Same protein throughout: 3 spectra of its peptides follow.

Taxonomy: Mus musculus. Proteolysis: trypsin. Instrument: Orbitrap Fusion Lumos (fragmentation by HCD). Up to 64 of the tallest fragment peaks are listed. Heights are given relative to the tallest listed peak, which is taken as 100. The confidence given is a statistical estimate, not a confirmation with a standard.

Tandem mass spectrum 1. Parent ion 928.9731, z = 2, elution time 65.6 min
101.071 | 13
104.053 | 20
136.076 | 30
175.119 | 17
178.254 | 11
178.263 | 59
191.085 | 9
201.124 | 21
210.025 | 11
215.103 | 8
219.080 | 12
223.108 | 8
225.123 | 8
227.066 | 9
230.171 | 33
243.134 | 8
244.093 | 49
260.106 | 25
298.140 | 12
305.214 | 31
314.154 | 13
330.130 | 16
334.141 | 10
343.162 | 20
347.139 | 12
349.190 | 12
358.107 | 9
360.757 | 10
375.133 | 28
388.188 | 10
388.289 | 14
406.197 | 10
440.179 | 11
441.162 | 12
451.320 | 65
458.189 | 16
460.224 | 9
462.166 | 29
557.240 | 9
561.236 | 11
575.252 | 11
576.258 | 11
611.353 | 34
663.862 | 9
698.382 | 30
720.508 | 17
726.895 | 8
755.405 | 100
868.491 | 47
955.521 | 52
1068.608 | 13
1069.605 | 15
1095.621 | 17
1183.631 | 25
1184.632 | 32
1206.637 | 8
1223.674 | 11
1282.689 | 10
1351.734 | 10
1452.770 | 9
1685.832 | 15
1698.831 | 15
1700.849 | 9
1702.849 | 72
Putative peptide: ISMQDVDLSLGSC(cam)K(tmtpro)
Estimated confidence: very strong
Fragment annotation: 451.320: y1, 611.353: y2, 698.382: y3, 755.405: y4, 868.491: y5, 955.521: y6, 1068.608: y7, 1183.631: y8, 1282.689: y9, 201.124: b2, 460.224: b4, 575.252: b5, 314.154: b3-H2O, 557.240: b5-H2O, 330.130: internal-DVD, 343.162: internal-QDV, 347.139: internal-SMQ, 375.133: internal-MQD, 458.189: internal-QDVD, 462.166: internal-SMQD, 101.071: imm(Q), 104.053: imm(M), 305.214: whole tag, 1069.605: y7 iso1, 1184.632: y8 iso1

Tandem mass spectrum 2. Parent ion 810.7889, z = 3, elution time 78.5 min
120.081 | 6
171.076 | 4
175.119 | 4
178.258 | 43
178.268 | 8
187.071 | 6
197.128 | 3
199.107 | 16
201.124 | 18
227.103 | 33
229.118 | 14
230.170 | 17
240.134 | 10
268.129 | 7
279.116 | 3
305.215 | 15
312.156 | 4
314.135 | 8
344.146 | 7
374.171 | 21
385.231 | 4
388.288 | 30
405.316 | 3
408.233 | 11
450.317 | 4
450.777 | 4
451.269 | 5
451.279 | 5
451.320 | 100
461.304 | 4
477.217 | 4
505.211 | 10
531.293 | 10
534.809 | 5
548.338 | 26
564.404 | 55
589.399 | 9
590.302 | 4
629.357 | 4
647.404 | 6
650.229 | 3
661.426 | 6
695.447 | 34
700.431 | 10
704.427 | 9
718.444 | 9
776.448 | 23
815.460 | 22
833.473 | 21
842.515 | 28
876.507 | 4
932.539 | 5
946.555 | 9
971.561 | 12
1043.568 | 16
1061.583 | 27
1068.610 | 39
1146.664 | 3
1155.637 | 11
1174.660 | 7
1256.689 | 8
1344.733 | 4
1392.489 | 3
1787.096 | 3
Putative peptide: EGVK(tmtpro)DIDITSPEFMIK(tmtpro)
Estimated confidence: very strong
Fragment annotation: 451.320: y1, 564.404: y2, 695.447: y3, 842.515: y4, 971.561: y5, 1068.610: y6, 534.809: y6++, 1155.637: y7, 1256.689: y8, 187.071: b2, 718.444: b4, 833.473: b5, 946.555: b6, 1061.583: b7, 531.293: b7++, 1174.660: b8, 268.129: b3-H2O, 700.431: b4-H2O, 815.460: b5-H2O, 408.233: b5-H2O++, 1043.568: b7-H2O, 629.357: b9-H2O++, 1344.733: b10-H2O, 1146.664: a8, 199.107: internal-PE-CO, 201.124: internal-DI-CO, 227.103: internal-PE, 229.118: internal-DI, 279.116: internal-FM, 314.135: internal-SPE, 344.146: internal-DID, 374.171: internal-PEF, 505.211: internal-PEFM, 548.338: internal-K(tmtpro)D, 589.399: internal-GVK(tmtpro), 647.404: internal-VK(tmtpro)D, 661.426: internal-K(tmtpro)DI, 704.427: internal-GVK(tmtpro)D, 776.448: internal-K(tmtpro)DID, 120.081: imm(F), 305.215: whole tag

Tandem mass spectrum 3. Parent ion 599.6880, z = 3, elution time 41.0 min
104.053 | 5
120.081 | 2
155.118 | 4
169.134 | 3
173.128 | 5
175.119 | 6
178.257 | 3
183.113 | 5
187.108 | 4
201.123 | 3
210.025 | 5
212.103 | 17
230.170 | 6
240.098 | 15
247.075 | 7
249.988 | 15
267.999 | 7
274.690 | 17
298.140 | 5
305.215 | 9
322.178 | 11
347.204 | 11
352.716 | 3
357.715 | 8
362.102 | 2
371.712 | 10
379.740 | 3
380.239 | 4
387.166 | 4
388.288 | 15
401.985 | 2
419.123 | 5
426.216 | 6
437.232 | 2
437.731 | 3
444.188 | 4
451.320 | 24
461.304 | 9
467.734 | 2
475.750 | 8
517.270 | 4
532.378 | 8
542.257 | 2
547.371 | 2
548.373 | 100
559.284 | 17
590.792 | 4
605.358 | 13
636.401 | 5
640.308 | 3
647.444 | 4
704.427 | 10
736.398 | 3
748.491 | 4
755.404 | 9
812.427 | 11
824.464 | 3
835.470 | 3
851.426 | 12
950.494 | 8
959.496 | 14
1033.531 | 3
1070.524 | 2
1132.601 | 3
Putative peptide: VK(tmtpro)GDMDVTVPK(tmtpro)
Estimated confidence: very strong
Fragment annotation: 451.320: y1, 548.373: y2, 274.690: y2++, 647.444: y3, 748.491: y4, 532.378: b2, 704.427: b4, 352.716: b4++, 835.470: b5, 950.494: b6, 475.750: b6++, 1132.601: b8-H2O, 362.102: internal-DMD, 419.123: internal-GDMD, 605.358: internal-K(tmtpro)GD, 736.398: internal-K(tmtpro)GDM, 104.053: imm(M), 305.215: whole tag

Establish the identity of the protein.
AHNAK nucleoprotein (Ahnak, E9Q616).